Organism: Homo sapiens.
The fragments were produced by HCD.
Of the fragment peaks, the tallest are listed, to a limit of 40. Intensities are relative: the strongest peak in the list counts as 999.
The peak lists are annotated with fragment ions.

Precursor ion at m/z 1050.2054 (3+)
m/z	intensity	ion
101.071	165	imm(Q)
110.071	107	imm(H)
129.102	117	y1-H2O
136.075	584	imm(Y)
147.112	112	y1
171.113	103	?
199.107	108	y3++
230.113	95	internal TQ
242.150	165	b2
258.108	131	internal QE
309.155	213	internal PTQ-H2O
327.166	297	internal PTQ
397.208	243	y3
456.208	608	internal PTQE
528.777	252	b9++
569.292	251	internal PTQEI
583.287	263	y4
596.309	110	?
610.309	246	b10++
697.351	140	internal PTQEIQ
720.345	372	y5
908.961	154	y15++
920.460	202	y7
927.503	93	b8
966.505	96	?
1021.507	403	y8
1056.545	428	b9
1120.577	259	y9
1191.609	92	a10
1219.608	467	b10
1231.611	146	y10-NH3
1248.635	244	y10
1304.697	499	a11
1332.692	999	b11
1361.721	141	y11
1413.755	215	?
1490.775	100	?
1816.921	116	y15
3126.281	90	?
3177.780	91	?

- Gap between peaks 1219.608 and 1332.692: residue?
  For a gap of 113.084, the match is leucine or isoleucine (L/I), with residue mass 113.084.

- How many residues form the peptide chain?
  Residues: 26.

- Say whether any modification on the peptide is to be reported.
  Modifications to report: none.

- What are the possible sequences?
  LQGRPFVEEYIPTQEIQVTSIHWSYK
Reliability: very high, 99%

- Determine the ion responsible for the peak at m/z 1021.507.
  The peak at m/z 1021.507 is assigned to y8, which represents the last 8 residues (TSIHWSYK), charge 1+.

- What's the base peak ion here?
  m/z 1332.692: b11, the first 11 residues (LQGRPFVEEYI), charge 1+.

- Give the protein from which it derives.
  Rab-like protein 6 (RABL6, Q3YEC7), residues 63 to 88.

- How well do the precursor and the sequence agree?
  With a calculated m/z of 1050.2083, the error comes to -2.7 ppm.